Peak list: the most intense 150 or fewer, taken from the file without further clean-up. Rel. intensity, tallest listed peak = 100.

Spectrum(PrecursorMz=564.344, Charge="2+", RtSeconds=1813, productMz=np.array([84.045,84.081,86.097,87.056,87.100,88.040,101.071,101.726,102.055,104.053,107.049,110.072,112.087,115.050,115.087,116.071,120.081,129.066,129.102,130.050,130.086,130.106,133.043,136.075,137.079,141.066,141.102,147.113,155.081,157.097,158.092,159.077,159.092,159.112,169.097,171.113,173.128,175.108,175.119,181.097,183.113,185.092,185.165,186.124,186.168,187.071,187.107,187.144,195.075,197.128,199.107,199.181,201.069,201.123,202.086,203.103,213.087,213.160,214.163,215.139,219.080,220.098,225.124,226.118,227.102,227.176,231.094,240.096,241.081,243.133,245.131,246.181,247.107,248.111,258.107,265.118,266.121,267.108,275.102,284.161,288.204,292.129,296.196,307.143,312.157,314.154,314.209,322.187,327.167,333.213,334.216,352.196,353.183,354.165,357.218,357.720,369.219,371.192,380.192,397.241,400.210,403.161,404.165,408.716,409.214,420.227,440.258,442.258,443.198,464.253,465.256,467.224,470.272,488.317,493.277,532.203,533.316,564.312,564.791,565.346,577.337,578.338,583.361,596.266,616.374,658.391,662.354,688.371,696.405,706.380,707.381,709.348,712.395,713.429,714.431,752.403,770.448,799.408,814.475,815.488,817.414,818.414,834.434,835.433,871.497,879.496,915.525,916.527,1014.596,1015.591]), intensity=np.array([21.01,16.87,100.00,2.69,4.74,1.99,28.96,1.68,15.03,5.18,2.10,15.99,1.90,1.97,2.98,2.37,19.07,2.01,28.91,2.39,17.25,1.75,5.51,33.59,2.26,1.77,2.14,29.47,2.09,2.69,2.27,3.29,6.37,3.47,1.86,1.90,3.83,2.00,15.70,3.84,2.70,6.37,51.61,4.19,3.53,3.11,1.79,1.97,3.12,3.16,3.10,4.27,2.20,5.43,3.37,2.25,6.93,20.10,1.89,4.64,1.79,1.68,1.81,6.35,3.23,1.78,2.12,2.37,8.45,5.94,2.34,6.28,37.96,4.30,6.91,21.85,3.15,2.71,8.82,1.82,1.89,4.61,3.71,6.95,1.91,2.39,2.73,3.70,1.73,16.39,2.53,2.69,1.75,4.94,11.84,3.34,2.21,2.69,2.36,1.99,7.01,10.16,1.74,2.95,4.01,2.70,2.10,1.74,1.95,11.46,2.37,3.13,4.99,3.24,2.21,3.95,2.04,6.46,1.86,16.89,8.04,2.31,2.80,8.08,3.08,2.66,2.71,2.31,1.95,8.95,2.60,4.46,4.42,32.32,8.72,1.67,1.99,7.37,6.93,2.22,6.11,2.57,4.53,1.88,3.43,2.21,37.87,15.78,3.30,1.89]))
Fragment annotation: 84.045 imm Q-NH3, 86.097 imm L/I, 87.100 imm L/I 13C, 101.071 imm Q, 112.087 imm R-NH3, 158.092 y1-NH3+, 175.119 y1+, 185.165 a2+, 186.168 a2+ 13C, 213.160 b2+, 214.163 b2+ 13C, 288.204 y2+, 296.196 b3-H2O+, 314.209 b3+, 327.167 internal TPQ, 357.218 y6++, 357.720 y6++ 13C, 397.241 b4-H2O+, 488.317 y4+, 616.374 y5+, 696.405 y6-NH3+, 713.429 y6+, 714.431 y6+ 13C, 814.475 y7+, 915.525 y8+, 916.527 y8+ 13C, 1014.596 y9+, 1015.591 y9+ 13C
Candidates, best first:
* IVTTPQTVLR (confidence 99%)
Mods: none | Cleavages seen: 8 of 9 | Species: Homo sapiens | Measured neutral mass: 1126.673 Da | Residues the ladder does not order: T7-V8

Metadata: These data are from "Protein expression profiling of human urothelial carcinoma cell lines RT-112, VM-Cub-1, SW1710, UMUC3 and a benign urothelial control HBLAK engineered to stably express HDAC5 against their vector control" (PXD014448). The biological material was derived from Homo sapiens. Sample conditions: strain: RT-112; material: cultured cells; genotype: empty vector control; health: urothelial carcinoma; medium: DMEM GlutaMAX with 10% fetal calf serum. The digesting enzyme was trypsin. Run on Q Exactive, fragmented with HCD.